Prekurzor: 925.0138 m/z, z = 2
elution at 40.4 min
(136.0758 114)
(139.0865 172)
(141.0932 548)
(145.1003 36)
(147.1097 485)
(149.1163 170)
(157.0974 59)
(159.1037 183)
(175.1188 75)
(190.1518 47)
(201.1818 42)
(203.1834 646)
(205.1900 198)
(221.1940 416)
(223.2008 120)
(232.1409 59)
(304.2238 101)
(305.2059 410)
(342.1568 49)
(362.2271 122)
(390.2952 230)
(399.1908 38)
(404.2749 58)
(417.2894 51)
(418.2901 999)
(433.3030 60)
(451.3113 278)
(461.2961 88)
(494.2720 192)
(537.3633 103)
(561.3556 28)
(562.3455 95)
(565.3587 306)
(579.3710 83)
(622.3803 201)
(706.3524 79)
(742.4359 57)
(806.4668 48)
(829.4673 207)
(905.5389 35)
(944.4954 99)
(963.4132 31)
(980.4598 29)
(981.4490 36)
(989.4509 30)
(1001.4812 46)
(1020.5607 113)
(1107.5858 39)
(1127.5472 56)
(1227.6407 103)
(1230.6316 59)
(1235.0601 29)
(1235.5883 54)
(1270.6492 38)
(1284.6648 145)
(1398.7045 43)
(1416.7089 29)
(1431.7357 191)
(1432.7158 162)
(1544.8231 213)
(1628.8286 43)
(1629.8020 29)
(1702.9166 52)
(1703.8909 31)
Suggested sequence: [iTRAQ8plex]-IFGPSVDSYQK[iTRAQ8plex] (confident, 99%)
Modifications: an iTRAQ 8-plex tag on the N-terminus and an iTRAQ 8-plex tag on K11
Elemental formula: C71[13C]14H133N19[15N]2O24
Calculated mass: 1848.0243 Da
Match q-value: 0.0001
Cleavage: one end was not made by the enzyme
Ion assignments: 136.08: immonium Y; 390.30: a1; 418.29: b1; 433.30: y1-18; 451.31: y1; 537.36: a2; 562.35: y2-17; 565.36: b2; 579.37: y2; 622.38: b3; 742.44: y3; 806.47: b5; 829.47: y4; 905.54: b6; 944.50: y5; 1020.56: b7; 1107.59: b8; 1227.64: y8; 1270.65: b9; 1284.66: y9; 1398.70: b10; 1431.74: y10

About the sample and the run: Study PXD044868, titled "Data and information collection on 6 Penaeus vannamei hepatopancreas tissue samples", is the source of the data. The analysed material came from Penaeus vannamei. Sample conditions: material: hepatopancreas; treatment: white spot syndrome virus infection; time: 12 h post infection. The protease here was trypsin. Measured on Q Exactive HF.